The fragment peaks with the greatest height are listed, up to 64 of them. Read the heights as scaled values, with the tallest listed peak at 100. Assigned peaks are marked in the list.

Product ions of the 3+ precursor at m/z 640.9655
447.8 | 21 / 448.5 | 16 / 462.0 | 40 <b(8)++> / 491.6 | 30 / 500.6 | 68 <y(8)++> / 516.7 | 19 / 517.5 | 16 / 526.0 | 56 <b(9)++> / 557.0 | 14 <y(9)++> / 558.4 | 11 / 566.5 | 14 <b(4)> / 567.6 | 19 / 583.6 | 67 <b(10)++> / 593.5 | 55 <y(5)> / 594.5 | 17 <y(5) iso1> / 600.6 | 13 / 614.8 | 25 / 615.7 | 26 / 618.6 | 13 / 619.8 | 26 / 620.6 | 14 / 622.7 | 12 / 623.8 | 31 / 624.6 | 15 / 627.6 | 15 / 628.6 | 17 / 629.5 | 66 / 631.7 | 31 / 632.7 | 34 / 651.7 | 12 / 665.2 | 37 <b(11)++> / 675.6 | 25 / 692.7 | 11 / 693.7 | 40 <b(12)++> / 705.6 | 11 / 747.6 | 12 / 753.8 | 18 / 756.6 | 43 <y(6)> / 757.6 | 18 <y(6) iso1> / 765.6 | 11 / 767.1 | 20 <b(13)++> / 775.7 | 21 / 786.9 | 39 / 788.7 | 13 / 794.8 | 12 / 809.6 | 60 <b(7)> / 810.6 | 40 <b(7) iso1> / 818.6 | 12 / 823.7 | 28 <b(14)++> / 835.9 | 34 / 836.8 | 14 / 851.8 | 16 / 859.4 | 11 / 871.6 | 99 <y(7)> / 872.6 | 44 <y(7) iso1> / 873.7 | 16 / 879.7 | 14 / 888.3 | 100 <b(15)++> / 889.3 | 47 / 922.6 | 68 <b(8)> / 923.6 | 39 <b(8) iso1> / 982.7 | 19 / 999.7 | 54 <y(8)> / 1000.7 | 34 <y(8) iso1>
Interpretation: WHLEEGGIQDYGM(+15.99)LEK 0.99
Modifications: oxidation on M13
Explained intensity: 56%
Measured neutral mass: 1919.875 Da
Residues the ladder does not order: W1-E4, E5-G7

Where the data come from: Taxonomy: Selaginella moellendorffii. Conditions of this sample: run type: fraction series; material: green tissue; extract: native protein extract, size exclusion chromatography; fraction: SEC fraction 26. The digestion used trypsin. MS/MS acquired on Orbitrap Fusion Lumos. The fragment scans are low resolution (about ±0.5 m/z).